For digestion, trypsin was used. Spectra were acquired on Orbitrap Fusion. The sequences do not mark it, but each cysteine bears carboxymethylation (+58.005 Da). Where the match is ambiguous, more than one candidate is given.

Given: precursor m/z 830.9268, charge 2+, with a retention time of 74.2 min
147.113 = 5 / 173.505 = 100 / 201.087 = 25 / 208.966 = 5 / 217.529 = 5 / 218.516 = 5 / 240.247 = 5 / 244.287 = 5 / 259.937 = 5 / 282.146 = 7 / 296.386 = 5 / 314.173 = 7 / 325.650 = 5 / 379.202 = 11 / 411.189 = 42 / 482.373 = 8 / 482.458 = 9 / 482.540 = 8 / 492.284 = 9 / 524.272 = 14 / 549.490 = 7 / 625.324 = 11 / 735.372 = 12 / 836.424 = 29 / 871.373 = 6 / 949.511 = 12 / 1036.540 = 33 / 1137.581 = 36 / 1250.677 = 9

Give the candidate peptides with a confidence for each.
(-17.03)-QVAELTSITDQLTMK, probability 99%

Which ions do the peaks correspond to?
ion	m/z
y1	147.11
y3	379.20
y4	492.28
y6	735.37
y7	836.42
y8	949.51
y9	1036.54
y10	1137.58
y11	1250.68
b3	282.15
b4	411.19
b5	524.27
b6	625.32
internal AE	201.09
internal AEL	314.17

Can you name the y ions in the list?
y1, y3, y4, y6, y7, y8, y9, y10 and y11.

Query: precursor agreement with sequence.
theoretical_mz=830.9267; error=+0.1 ppm.

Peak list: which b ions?
b3, b4, b5 and b6.

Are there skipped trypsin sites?
Count: 0.